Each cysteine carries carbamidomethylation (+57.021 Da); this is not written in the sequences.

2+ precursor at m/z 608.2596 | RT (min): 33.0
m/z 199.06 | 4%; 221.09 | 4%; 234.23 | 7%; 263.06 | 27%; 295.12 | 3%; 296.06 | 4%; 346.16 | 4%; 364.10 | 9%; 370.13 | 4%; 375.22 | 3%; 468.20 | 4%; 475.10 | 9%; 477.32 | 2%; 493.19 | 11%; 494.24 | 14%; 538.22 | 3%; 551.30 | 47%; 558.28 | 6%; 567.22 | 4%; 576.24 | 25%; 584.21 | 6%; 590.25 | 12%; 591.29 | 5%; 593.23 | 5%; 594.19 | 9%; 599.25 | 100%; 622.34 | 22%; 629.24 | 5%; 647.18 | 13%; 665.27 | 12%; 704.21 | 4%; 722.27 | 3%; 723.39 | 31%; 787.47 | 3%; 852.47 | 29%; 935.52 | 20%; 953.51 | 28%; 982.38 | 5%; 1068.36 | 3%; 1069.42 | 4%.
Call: M[Oxidation]DTETAGPYSK (0.99)
Mods: oxidation on M1
Precursor mass error: -6.5 ppm
Matched intensity: 86%
Backbone bonds with an ion: 9 of 10
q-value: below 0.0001
Protein match: Tr-type G domain-containing protein (AB1Y20_019518, A0AB34JRC3)
Residues: 164-174
Marked peaks: 599.25 is precursor-H2O^2+; 551.30 is y5; 723.39 is y7; 852.47 is y8; 953.51 is y9; 263.06 is b2; 576.24 is b5-H2O; 622.34 is y6; 935.52 is y9-H2O; 494.24 is y4; 647.18 is b6-H2O; 665.27 is b6; 493.19 is b4; 475.10 is b4-H2O; 364.10 is b3; 594.19 is b5; 234.23 is y2; 982.38 is b9; 704.21 is b7-H2O; 1069.42 is b10; 346.16 is b3-H2O; 468.20 is y9-H2O^2+; 722.27 is b7; 1068.36 is y10

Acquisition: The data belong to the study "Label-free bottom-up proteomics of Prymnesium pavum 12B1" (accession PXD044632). The sample is from Prymnesium parvum. Conditions of this sample: strain: 12B1; material: lyophilized cell pellet; extract: tryptic peptides (urea/SDS lysate). Proteins were subjected to digestion with trypsin. MS/MS on Orbitrap Fusion, fragmentation by CID. Fragment tolerance: 0.5 m/z.